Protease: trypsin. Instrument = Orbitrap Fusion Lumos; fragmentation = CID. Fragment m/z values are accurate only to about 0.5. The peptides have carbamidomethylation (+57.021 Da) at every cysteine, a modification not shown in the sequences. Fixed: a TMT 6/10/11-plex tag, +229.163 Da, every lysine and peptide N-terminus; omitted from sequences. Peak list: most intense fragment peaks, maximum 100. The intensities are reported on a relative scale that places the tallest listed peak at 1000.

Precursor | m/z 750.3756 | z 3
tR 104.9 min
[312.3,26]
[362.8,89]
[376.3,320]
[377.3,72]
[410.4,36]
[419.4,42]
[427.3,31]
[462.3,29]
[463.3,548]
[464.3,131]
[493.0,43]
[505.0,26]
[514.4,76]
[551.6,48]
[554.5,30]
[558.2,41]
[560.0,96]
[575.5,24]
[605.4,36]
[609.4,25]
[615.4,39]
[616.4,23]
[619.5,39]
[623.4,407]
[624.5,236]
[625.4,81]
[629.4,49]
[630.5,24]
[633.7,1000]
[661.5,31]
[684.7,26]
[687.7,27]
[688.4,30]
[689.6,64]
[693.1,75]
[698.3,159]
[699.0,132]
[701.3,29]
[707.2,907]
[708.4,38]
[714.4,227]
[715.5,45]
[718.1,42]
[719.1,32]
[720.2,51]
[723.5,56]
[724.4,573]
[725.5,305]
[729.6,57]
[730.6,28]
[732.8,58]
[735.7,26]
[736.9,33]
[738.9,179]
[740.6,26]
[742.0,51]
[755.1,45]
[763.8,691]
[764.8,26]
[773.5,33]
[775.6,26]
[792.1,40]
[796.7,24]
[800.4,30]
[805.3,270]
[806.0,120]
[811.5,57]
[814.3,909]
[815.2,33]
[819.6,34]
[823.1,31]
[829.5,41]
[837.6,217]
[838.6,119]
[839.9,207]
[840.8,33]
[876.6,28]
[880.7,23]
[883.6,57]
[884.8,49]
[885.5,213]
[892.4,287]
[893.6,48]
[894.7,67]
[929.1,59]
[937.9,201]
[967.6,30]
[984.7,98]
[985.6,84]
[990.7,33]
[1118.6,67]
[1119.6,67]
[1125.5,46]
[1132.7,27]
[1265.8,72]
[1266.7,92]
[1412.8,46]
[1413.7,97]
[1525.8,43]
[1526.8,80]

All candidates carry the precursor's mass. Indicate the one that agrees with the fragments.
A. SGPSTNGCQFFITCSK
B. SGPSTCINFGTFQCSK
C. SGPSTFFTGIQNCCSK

Answer: A

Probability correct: 99%
Fragment matches: b10^2 633.7; b13^2 814.3; b11^2 707.2; b12^2 763.8; y4 724.4; y2 463.3; y3 623.4; y1 376.3; y4 M+1 725.5; y5 837.6; b15^2 937.9; y10^2 738.9; y2 M+1 464.3; y5 M+1 838.6; y6 984.7; b9^2 560.0; y4^2 362.8; y1 M+1 377.3; b10 1265.8; b9 1118.6; b11 1412.8; b12 1525.8; y3-18 605.4; b8 990.7; b6 773.5; y3^2 312.3